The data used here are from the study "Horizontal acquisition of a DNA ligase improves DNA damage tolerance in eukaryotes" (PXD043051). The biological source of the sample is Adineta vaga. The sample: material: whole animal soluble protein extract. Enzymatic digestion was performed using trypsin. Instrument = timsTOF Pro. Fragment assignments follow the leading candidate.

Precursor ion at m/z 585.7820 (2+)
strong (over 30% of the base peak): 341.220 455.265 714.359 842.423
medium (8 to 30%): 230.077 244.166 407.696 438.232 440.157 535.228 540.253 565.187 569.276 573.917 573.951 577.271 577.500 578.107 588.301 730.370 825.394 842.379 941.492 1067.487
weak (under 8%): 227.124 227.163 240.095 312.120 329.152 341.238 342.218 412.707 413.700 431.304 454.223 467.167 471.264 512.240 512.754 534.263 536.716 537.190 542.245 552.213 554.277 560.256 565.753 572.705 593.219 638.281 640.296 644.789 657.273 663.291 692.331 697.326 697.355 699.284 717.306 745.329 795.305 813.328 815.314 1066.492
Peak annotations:
244.166 → y2
341.220 → y3
455.265 → y4
714.359 → y6
842.423 → y7
941.492 → y8
230.077 → b2
329.152 → b3
438.232 → y4-NH3
569.276 → y5-NH3
697.326 → y6-NH3
825.394 → y7-NH3
312.120 → b3-NH3
699.284 → b6-NH3
813.328 → b7-NH3
577.271 → precursor-NH3^2
Best candidate: DNVQQMNPPK (99%)
Molecular formula: C48H79N15O17S; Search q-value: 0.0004; Measured neutral mass: 1169.549 Da; Residues the ladder does not order: D1-N2, Q5-M6, P9-K10